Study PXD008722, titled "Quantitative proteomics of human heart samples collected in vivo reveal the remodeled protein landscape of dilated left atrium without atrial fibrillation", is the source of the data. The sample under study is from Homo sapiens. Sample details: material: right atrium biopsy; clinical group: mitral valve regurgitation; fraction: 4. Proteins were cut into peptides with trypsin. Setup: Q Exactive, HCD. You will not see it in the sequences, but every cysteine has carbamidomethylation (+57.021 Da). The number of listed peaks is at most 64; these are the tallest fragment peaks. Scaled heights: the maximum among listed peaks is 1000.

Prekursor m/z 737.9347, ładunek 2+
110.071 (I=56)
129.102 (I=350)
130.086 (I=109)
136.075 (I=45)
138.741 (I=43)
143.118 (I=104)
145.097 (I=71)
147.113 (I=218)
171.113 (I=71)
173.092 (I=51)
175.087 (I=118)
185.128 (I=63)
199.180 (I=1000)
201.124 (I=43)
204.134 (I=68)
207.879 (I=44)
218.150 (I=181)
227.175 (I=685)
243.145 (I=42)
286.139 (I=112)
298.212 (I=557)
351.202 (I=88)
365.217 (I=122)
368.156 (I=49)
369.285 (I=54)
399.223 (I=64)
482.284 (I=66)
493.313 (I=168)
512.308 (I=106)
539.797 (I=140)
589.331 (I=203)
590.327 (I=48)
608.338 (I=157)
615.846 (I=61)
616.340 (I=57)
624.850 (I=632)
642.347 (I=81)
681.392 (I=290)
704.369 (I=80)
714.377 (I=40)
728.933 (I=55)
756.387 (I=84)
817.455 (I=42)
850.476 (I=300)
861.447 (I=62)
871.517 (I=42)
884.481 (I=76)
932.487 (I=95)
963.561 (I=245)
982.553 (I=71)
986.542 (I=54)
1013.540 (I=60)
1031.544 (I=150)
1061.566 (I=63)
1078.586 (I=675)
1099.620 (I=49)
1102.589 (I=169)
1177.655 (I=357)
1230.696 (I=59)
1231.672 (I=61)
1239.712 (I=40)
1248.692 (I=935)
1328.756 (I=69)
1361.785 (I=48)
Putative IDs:
1) IIAVDINKDKFAK (99%)
Modified residues: none
Formula: C68H115N17O19
Precursor error: -0.5 ppm
Explained intensity: 82%
Bonds covered: 11 of 12
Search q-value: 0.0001
Measured neutral mass: 1473.855 Da
Residues the ladder does not order: N7-K8
Assigned peaks: y1+ = 147.113; y2+ = 218.150; y3+ = 365.217; y4+ = 493.313; y5+ = 608.338; y7+ = 850.476; y8+ = 963.561; y8++ = 482.284; y9+ = 1078.586; y9++ = 539.797; y10+ = 1177.655; y10++ = 589.331; y11+ = 1248.692; y11++ = 624.850; y12+ = 1361.785; y12++ = 681.392; b2+ = 227.175; b3+ = 298.212; b5+ = 512.308; b9+ = 982.553; b12+ = 1328.756; y1-H2O+ = 129.102; y1-NH3+ = 130.086; y2-NH3+ = 201.124; y5-H2O+ = 590.327; y9-NH3+ = 1061.566; y11-NH3+ = 1231.672; y11-H2O++ = 615.846; y11-NH3++ = 616.340; b11-H2O+ = 1239.712; a2+ = 199.180; prec-H2O++ = 728.933; AV-CO internal = 143.118; AV internal = 171.113; IA internal = 185.128; NK internal = 243.145; AVD internal = 286.139; IAVD internal = 399.223